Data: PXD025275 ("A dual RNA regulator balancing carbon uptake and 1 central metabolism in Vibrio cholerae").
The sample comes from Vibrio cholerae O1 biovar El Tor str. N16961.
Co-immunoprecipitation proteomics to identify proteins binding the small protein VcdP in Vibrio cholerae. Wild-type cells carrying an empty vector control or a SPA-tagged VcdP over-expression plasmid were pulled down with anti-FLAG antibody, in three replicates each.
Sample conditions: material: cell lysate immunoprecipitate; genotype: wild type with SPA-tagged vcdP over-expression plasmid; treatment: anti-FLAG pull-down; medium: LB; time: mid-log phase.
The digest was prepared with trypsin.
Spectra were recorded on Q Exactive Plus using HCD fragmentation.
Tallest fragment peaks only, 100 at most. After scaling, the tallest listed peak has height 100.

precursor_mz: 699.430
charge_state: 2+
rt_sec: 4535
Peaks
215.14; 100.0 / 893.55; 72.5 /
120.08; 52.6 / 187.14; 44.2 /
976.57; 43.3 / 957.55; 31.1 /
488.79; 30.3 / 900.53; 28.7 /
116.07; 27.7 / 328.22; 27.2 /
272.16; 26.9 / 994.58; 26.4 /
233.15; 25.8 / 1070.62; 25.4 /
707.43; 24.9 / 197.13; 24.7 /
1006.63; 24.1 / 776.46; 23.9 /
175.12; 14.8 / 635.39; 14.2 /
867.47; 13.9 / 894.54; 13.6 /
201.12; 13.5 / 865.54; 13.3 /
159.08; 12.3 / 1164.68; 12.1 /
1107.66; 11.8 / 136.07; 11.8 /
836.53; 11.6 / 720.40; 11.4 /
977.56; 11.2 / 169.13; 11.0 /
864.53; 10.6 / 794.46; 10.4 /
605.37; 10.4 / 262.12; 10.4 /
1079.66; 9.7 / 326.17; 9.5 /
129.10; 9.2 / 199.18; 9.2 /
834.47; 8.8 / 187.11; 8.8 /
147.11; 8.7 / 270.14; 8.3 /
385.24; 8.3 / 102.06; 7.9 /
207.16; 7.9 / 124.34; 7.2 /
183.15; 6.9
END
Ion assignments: [(175.12, "y(1)"), (187.14, "a(2)"), (197.13, "b(2)-H2O"), (215.14, "b(2)"), (328.22, "b(3)"), (836.53, "y(8)-CH4SO"), (893.55, "y(9)-CH4SO"), (900.53, "y(8)"), (957.55, "y(9)"), (1006.63, "y(10)-CH4SO"), (1070.62, "y(10)")]
Possible identities: {"TLIIGPAALLLM[Oxidation]R": "90%"}
Modifications: oxidation on M12
Monoisotopic mass: 1396.8476 Da
Bonds covered: 5 of 12
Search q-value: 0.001
From protein: HTH-type transcriptional repressor AllR (VC_A0029, Q9KND6)
Residues: 66-78